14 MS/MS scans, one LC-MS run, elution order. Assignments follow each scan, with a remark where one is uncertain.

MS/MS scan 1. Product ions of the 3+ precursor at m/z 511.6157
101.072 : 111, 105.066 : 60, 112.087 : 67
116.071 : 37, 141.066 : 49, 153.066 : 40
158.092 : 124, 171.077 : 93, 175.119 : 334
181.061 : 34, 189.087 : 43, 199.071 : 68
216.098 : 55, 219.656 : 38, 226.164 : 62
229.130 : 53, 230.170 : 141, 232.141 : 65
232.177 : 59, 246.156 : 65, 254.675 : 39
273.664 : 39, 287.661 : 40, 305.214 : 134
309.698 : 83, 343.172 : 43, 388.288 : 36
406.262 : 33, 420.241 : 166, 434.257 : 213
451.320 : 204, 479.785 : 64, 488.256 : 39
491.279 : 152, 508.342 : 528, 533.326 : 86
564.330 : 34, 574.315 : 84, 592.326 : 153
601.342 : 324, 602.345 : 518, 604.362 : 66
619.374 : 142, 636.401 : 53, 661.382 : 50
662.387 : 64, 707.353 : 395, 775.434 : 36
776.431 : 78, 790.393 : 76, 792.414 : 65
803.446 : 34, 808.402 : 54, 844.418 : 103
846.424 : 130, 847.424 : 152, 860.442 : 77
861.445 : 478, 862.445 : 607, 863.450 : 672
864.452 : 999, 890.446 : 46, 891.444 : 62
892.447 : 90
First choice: [+304.2071]-EGTDTSQGK[+304.2071] at M+2
Probability: 0.99
Not ruled out: none close
Annotation:
* 451.320 = y1
* 226.164 = y1^2
* 508.342 = y2
* 254.675 = y2^2
* 636.401 = y3
* 434.257 = b1
* 491.279 = b2
* 592.326 = b3
* 707.353 = b4
* 808.402 = b5
* 619.374 = y3-NH3
* 574.315 = b3-H2O
* 790.393 = b5-H2O
* 406.262 = a1
* 564.330 = a3
* 101.072 = imm. Q
* 305.214 = whole tag

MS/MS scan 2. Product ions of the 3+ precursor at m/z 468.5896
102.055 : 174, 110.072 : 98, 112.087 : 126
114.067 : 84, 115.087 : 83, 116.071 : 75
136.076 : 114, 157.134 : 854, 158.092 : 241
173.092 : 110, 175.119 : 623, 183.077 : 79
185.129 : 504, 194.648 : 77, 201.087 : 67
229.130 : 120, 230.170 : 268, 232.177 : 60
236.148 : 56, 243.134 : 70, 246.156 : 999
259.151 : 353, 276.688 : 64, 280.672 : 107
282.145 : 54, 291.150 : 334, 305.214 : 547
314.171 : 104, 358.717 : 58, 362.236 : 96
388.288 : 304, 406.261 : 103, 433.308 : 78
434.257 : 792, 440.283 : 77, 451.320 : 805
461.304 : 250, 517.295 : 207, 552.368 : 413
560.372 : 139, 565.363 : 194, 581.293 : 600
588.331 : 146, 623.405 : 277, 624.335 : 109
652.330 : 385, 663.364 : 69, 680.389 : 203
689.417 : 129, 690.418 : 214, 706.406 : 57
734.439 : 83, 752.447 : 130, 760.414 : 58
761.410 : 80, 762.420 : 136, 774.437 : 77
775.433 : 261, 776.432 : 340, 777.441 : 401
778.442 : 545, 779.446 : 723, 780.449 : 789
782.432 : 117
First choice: [+304.2071]-EM[+15.9949]AADNK[+304.2071] at M+1
Probability: 0.99
Not ruled out: none close
Annotation:
* 451.320 = y1
* 565.363 = y2
* 680.389 = y3
* 434.257 = b1
* 581.293 = b2
* 652.330 = b3
* 433.308 = y1-H2O
* 663.364 = y3-NH3
* 517.295 = b2-CH4SO
* 588.331 = b3-CH4SO
* 406.261 = a1
* 624.335 = a3
* 102.055 = imm. E
* 305.214 = whole tag

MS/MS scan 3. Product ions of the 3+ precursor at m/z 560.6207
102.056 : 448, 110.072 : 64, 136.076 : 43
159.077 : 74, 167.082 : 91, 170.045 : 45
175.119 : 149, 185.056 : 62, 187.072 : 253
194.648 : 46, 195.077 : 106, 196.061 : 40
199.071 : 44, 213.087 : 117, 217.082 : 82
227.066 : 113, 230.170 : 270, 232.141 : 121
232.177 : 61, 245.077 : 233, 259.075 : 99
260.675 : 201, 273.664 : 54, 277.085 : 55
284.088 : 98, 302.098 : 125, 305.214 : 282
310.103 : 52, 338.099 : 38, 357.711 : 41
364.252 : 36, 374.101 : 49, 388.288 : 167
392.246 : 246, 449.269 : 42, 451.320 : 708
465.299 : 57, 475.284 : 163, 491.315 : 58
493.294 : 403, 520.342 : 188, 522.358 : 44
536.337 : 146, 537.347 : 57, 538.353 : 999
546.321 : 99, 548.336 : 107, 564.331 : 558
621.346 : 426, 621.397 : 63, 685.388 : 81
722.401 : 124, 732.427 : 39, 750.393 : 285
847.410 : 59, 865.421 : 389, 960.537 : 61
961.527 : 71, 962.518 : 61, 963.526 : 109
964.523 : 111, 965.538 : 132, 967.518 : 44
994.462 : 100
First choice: [+304.2071]-STAGEDEM[+15.9949]SK[+304.2071] at M+1
Probability: 0.99
Not ruled out: none close
Annotation:
* 451.320 = y1
* 538.353 = y2
* 685.388 = y3
* 392.246 = b1
* 493.294 = b2
* 564.331 = b3
* 621.346 = b4
* 750.393 = b5
* 865.421 = b6
* 994.462 = b7
* 520.342 = y2-H2O
* 260.675 = y2-H2O^2
* 475.284 = b2-H2O
* 546.321 = b3-H2O
* 847.410 = b6-H2O
* 364.252 = a1
* 465.299 = a2
* 536.337 = a3
* 722.401 = a5
* 159.077 = int. GE-CO
* 187.072 = int. GE
* 217.082 = int. ED-CO
* 227.066 = int. ED-H2O
* 245.077 = int. ED
* 259.075 = int. EM[+15.9949]-H2O
* 277.085 = int. EM[+15.9949]
* 284.088 = int. GED-H2O
* 302.098 = int. GED
* 102.056 = imm. E
* 305.214 = whole tag

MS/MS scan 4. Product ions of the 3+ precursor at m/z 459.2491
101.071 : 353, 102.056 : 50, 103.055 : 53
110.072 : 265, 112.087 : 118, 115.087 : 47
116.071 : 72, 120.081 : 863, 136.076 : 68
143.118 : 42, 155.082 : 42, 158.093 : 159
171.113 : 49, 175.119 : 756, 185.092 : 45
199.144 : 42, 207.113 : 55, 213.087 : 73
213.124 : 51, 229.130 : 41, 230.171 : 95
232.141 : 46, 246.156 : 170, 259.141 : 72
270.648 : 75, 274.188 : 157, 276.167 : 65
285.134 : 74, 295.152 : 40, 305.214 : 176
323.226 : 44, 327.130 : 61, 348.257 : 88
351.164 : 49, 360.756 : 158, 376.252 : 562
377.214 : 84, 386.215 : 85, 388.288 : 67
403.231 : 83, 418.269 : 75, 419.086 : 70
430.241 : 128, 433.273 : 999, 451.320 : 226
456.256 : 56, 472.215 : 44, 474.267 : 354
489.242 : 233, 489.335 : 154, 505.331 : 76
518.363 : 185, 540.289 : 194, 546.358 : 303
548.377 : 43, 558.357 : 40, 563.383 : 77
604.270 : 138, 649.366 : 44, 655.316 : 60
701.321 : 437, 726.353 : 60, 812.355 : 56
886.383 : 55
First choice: [+304.2071]-AGLQPDNEAR at M+1
Probability: 0.99
Not ruled out: none close
Annotation:
* 175.119 = y1
* 246.156 = y2
* 489.242 = y4
* 604.270 = y5
* 701.321 = y6
* 351.164 = y6^2
* 376.252 = b1
* 433.273 = b2
* 546.358 = b3
* 158.093 = y1-NH3
* 229.130 = y2-NH3
* 472.215 = y4-NH3
* 812.355 = y7-NH3
* 348.257 = a1
* 518.363 = a3
* 143.118 = int. GL-CO
* 171.113 = int. GL
* 185.092 = int. PD-CO
* 213.087 = int. PD
* 327.130 = int. PDN
* 101.071 = imm. Q
* 102.056 = imm. E
* 112.087 = imm. R-NH3
* 305.214 = whole tag

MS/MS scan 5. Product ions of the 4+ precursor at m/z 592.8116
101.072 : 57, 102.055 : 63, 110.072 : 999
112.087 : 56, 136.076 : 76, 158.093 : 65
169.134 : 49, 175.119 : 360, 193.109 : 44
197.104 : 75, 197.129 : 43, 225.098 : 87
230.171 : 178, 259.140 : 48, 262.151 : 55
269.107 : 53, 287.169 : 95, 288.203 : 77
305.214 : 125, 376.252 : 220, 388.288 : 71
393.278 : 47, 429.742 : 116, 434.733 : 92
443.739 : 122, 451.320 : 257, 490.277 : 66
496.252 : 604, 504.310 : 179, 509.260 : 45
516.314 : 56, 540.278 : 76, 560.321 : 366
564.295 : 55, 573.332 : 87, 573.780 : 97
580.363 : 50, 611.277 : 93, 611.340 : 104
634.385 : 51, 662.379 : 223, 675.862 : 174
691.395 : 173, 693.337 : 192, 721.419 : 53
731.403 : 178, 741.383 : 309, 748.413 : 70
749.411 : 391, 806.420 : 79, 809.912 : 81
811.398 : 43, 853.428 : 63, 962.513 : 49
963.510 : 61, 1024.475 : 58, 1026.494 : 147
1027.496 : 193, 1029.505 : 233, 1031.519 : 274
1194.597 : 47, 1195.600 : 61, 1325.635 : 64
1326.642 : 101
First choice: [+304.2071]-AQSASHMELENEK[+304.2071]ER at M+1
Probability: 0.99
Not ruled out: none close
Annotation:
* 175.119 = y1
* 490.277 = y5^2
* 611.340 = y7^2
* 675.862 = y8^2
* 741.383 = y9^2
* 809.912 = y10^2
* 540.278 = y10^3
* 853.428 = y11^2
* 376.252 = b1
* 504.310 = b2
* 662.379 = b4
* 749.411 = b5
* 443.739 = b6^2
* 509.260 = b7^2
* 573.780 = b8^2
* 158.093 = y1-NH3
* 573.332 = b3-H2O
* 731.403 = b5-H2O
* 434.733 = b6-H2O^2
* 634.385 = a4
* 721.419 = a5
* 197.104 = int. SH-CO
* 225.098 = int. SH
* 269.107 = int. HM
* 691.395 = int. EK[+304.2071]E
* 101.072 = imm. Q
* 102.055 = imm. E
* 110.072 = imm. H
* 112.087 = imm. R-NH3
* 305.214 = whole tag

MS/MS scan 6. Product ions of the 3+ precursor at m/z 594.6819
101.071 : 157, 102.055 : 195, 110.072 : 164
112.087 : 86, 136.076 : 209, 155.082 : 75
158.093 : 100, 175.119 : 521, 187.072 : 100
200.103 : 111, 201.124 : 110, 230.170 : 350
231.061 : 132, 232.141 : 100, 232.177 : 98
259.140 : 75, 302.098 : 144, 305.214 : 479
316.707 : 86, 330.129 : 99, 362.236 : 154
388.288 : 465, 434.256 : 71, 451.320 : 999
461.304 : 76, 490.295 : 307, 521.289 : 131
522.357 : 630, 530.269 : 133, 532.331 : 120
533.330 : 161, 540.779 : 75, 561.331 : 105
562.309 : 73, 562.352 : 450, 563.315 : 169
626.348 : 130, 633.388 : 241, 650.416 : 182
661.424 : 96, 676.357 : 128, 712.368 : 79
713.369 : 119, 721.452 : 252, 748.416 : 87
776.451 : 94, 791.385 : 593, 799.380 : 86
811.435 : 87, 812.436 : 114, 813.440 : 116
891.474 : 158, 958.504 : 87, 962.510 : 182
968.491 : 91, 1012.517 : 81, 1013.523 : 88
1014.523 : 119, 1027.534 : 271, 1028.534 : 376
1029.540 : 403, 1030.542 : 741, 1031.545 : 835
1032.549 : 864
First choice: K[+304.2071]EVDDAVAQAK[+304.2071]
Probability: 0.99
Not ruled out: none close
Annotation:
* 451.320 = y1
* 522.357 = y2
* 650.416 = y3
* 721.452 = y4
* 562.352 = b2
* 661.424 = b3
* 776.451 = b4
* 891.474 = b5
* 962.510 = b6
* 633.388 = y3-NH3
* 302.098 = int. DDA
* 330.129 = int. VDD
* 101.071 = imm. Q
* 102.055 = imm. E
* 305.214 = whole tag

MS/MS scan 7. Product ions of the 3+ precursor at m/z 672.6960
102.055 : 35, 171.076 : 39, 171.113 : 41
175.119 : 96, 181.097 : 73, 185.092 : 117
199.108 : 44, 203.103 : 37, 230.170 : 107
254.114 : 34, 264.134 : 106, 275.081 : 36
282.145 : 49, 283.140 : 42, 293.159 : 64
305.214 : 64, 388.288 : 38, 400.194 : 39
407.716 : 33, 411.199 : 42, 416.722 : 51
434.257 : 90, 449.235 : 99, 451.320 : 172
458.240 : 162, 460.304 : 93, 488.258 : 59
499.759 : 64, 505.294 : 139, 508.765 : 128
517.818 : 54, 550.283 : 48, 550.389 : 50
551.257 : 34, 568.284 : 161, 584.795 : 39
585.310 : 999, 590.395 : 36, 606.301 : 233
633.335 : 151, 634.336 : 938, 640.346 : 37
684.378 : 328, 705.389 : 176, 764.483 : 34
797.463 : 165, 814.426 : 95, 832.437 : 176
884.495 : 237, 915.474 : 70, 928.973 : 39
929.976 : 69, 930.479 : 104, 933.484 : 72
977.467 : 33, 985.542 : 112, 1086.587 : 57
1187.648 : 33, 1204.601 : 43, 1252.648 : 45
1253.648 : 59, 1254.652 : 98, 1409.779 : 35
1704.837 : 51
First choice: [+304.2071]-GEDPYDDNVVRK[+304.2071] at M+1
Probability: 0.65
Not ruled out: none close
Annotation:
* 451.320 = y1
* 460.304 = y5^2
* 517.818 = y6^2
* 1409.779 = y9
* 705.389 = y9^2
* 606.301 = b3
* 590.395 = y2-NH3
* 102.055 = imm. E
* 305.214 = whole tag

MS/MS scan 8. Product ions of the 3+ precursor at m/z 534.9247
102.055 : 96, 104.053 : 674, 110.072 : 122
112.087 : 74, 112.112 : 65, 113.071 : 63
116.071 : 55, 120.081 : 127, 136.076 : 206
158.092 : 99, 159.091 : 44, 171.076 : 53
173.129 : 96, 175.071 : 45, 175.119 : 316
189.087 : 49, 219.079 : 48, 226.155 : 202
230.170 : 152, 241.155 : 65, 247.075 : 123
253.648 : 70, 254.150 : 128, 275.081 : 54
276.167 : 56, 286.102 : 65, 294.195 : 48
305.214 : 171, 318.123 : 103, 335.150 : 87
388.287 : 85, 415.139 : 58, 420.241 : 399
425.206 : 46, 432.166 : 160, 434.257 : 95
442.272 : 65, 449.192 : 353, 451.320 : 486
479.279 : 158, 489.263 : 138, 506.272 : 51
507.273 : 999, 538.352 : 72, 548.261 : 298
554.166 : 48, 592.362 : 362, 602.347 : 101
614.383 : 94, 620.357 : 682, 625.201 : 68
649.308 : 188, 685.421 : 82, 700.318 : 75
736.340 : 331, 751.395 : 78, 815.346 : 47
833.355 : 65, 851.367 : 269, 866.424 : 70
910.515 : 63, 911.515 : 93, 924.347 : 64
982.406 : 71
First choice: [+304.2071]-DSIMDSTVNC[+57.0215]R at M+1
Probability: 0.99
Not ruled out: none close
Annotation:
* 175.119 = y1
* 335.150 = y2
* 449.192 = y3
* 548.261 = y4
* 649.308 = y5
* 736.340 = y6
* 851.367 = y7
* 982.406 = y8
* 420.241 = b1
* 507.273 = b2
* 620.357 = b3
* 751.395 = b4
* 866.424 = b5
* 158.092 = y1-NH3
* 318.123 = y2-NH3
* 432.166 = y3-NH3
* 833.355 = y7-H2O
* 489.263 = b2-H2O
* 602.347 = b3-H2O
* 479.279 = a2
* 592.362 = a3
* 171.076 = int. ST-H2O
* 189.087 = int. ST
* 219.079 = int. MD-CO
* 247.075 = int. MD
* 275.081 = int. NC[+57.0215]
* 104.053 = imm. M
* 112.087 = imm. R-NH3
* 305.214 = whole tag

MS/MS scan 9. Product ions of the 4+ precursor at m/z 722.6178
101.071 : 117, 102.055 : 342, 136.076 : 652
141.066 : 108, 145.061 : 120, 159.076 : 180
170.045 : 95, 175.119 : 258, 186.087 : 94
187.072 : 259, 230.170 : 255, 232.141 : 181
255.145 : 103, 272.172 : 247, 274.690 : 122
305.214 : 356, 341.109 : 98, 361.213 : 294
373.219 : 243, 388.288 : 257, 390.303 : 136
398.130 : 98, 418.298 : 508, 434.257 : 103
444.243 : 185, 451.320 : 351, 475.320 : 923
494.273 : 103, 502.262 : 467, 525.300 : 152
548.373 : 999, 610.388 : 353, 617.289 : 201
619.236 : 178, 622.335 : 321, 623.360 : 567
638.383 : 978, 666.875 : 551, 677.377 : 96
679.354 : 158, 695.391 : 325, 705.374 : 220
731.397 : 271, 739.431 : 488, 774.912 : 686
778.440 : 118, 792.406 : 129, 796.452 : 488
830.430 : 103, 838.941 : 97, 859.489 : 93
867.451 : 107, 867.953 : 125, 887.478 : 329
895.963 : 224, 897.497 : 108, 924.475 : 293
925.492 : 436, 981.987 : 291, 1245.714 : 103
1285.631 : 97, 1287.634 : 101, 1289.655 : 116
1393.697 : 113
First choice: [+304.2071]-LGYTGEN[+0.9840]GGGQSESPVK[+304.2071]DETPR
Probability: 0.90
Not ruled out: none close
Annotation:
* 175.119 = y1
* 272.172 = y2
* 373.219 = y3
* 502.262 = y4
* 617.289 = y5
* 525.300 = y6^2
* 1245.714 = y8
* 623.360 = y8^2
* 666.875 = y9^2
* 731.397 = y10^2
* 774.912 = y11^2
* 838.941 = y12^2
* 867.451 = y13^2
* 895.963 = y14^2
* 924.475 = y15^2
* 981.987 = y16^2
* 418.298 = b1
* 475.320 = b2
* 638.383 = b3
* 739.431 = b4
* 796.452 = b5
* 925.492 = b6
* 255.145 = y2-NH3
* 830.430 = y12-NH3^2
* 778.440 = b5-H2O
* 390.303 = a1
* 610.388 = a3
* 897.497 = a6
* 141.066 = int. TG-H2O
* 159.076 = int. TG
* 186.087 = int. GQ
* 187.072 = int. GE
* 677.377 = int. K[+304.2071]DE
* 101.071 = imm. Q
* 102.055 = imm. E
* 136.076 = imm. Y
* 305.214 = whole tag
* 867.953 = y13^2+i

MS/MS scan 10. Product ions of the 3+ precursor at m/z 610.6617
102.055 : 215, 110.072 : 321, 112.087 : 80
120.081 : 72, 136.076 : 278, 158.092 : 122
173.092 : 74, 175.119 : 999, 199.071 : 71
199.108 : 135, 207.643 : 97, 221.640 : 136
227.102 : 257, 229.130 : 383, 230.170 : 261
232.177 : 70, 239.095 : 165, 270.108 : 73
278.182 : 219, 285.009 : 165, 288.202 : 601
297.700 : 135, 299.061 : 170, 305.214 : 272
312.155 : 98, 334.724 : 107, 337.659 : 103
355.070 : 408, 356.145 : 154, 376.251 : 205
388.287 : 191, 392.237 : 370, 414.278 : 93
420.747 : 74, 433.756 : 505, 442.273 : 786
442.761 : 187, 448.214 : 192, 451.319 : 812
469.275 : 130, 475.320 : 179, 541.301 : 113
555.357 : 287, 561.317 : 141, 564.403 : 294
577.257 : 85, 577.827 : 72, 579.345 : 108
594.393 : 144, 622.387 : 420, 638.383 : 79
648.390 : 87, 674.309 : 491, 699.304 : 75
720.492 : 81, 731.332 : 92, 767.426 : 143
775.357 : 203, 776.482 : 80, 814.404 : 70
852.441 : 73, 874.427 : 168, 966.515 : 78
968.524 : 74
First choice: [+304.2071]-HLLDTAVTPESADR at M+1
Probability: 0.99
Not ruled out: none close
Annotation:
* 175.119 = y1
* 448.214 = y4
* 577.257 = y5
* 674.309 = y6
* 337.659 = y6^2
* 775.357 = y7
* 874.427 = y8
* 442.273 = b1
* 221.640 = b1^2
* 555.357 = b2
* 278.182 = b2^2
* 334.724 = b3^2
* 392.237 = b4^2
* 442.761 = b5^2
* 158.092 = y1-NH3
* 433.756 = b5-H2O^2
* 469.275 = b6-H2O^2
* 414.278 = a1
* 173.092 = int. TA
* 199.108 = int. TP
* 227.102 = int. PE
* 102.055 = imm. E
* 110.072 = imm. H
* 112.087 = imm. R-NH3
* 305.214 = whole tag

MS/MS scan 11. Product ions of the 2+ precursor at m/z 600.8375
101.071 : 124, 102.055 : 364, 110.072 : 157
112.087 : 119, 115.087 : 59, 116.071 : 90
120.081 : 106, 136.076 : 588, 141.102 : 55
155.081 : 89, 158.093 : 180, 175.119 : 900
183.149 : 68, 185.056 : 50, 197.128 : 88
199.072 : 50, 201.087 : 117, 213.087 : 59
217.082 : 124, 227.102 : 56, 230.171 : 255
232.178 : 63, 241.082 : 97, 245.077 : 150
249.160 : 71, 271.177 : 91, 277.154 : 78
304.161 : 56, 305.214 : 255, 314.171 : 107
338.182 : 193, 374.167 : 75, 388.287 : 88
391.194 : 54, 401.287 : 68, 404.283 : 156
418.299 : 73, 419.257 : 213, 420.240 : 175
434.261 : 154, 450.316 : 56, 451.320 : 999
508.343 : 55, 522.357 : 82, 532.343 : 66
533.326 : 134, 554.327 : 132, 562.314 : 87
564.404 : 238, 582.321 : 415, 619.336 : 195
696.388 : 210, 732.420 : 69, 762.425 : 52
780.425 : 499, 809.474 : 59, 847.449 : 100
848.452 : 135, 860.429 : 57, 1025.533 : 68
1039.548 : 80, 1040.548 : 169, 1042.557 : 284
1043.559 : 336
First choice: [+304.2071]-DLYLSER at M+1
Probability: 0.99
Not ruled out: none close
Annotation:
* 175.119 = y1
* 304.161 = y2
* 391.194 = y3
* 780.425 = y6
* 420.240 = b1
* 533.326 = b2
* 696.388 = b3
* 809.474 = b4
* 158.093 = y1-NH3
* 374.167 = y3-NH3
* 102.055 = imm. E
* 112.087 = imm. R-NH3
* 136.076 = imm. Y
* 305.214 = whole tag

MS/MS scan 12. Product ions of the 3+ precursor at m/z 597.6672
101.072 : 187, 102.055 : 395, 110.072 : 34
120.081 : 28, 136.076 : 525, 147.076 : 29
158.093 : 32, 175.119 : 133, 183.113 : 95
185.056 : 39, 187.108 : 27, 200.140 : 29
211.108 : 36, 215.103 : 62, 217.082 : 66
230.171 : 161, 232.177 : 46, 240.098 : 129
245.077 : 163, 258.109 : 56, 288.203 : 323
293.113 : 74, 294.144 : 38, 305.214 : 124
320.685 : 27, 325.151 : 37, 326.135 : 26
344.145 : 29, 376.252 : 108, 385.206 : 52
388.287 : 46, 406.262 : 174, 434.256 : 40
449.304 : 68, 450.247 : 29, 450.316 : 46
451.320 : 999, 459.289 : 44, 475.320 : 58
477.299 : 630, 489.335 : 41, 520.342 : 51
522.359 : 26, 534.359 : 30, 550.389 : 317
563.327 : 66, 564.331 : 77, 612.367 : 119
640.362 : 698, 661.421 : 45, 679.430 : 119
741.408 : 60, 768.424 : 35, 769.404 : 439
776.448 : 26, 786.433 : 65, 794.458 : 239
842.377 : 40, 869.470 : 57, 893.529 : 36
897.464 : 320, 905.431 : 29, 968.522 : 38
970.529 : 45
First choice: [+304.2071]-TAYEQVDEVK[+304.2071] at M+1
Probability: 0.99
Not ruled out: none close
Annotation:
* 451.320 = y1
* 550.389 = y2
* 679.430 = y3
* 794.458 = y4
* 893.529 = y5
* 406.262 = b1
* 477.299 = b2
* 640.362 = b3
* 769.404 = b4
* 897.464 = b5
* 661.421 = y3-H2O
* 776.448 = y4-H2O
* 459.289 = b2-H2O
* 449.304 = a2
* 612.367 = a3
* 741.408 = a4
* 869.470 = a5
* 187.108 = int. VD-CO
* 215.103 = int. VD
* 217.082 = int. DE-CO
* 240.098 = int. EQ-H2O
* 245.077 = int. DE
* 258.109 = int. EQ
* 293.113 = int. YE
* 326.135 = int. VDE-H2O
* 344.145 = int. VDE
* 101.072 = imm. Q
* 102.055 = imm. E
* 136.076 = imm. Y
* 305.214 = whole tag

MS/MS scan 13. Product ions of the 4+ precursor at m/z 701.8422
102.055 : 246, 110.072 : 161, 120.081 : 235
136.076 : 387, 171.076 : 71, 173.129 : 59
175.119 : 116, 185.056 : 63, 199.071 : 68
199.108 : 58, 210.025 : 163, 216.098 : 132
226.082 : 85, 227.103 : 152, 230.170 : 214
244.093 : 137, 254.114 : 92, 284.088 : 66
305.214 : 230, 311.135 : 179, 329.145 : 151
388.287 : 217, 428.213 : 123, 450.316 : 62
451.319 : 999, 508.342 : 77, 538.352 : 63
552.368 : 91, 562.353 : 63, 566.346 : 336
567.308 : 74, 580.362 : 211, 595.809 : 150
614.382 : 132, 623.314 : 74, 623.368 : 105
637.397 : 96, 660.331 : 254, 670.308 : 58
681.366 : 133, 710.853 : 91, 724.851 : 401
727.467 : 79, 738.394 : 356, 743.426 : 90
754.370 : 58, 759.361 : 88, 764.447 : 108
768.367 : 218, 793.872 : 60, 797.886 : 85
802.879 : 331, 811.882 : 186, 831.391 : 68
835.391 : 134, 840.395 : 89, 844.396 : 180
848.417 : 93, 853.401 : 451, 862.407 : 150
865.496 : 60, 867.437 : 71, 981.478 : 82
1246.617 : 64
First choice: [+304.2071]-WGRVEEEEESSTVNEGDDK[+304.2071] at M+1
Probability: 0.98
Not ruled out: none close
Annotation:
* 451.319 = y1
* 566.346 = y2
* 681.366 = y3
* 738.394 = y4
* 867.437 = y5
* 981.478 = y6
* 595.809 = b7^2
* 660.331 = b8^2
* 724.851 = b9^2
* 768.367 = b10^2
* 811.882 = b11^2
* 862.407 = b12^2
* 759.361 = b10-H2O^2
* 802.879 = b11-H2O^2
* 853.401 = b12-H2O^2
* 216.098 = int. NE-CO
* 226.082 = int. NE-H2O
* 244.093 = int. NE
* 102.055 = imm. E
* 305.214 = whole tag

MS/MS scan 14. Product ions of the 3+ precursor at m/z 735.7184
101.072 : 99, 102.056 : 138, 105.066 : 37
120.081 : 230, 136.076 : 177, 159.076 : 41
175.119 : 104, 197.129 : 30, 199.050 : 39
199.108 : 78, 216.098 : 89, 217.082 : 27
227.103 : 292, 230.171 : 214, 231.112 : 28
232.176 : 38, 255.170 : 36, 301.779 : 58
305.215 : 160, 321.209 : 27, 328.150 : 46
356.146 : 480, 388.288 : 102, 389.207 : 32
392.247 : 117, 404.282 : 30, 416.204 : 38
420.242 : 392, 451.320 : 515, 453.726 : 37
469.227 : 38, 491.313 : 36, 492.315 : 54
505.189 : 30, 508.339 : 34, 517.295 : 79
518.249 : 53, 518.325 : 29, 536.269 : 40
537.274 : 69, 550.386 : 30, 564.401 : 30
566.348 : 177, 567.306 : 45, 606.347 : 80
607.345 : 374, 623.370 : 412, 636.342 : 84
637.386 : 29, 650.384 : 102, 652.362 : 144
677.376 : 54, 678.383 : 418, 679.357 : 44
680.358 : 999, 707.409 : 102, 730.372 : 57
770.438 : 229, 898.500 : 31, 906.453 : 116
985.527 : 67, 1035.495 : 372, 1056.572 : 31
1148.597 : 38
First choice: [+304.2071]-DPYPEEIASQFGDK[+304.2071] at M+1
Probability: 0.99
Not ruled out: none close
Annotation:
* 451.320 = y1
* 566.348 = y2
* 623.370 = y3
* 770.438 = y4
* 898.500 = y5
* 985.527 = y6
* 1056.572 = y7
* 420.242 = b1
* 517.295 = b2
* 680.358 = b3
* 906.453 = b5
* 1035.495 = b6
* 606.347 = y3-NH3
* 392.247 = a1
* 652.362 = a3
* 159.076 = int. AS
* 199.108 = int. PE-CO
* 216.098 = int. SQ
* 227.103 = int. PE
* 356.146 = int. PEE
* 469.227 = int. PEEI
* 101.072 = imm. Q
* 102.056 = imm. E
* 120.081 = imm. F
* 136.076 = imm. Y
* 305.215 = whole tag
* 607.345 = y3-NH3+i

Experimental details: Species sampled: Arabidopsis thaliana. The proteins were cleaved with trypsin. Tandem mass spectra were obtained on Q Exactive HF by means of HCD fragmentation.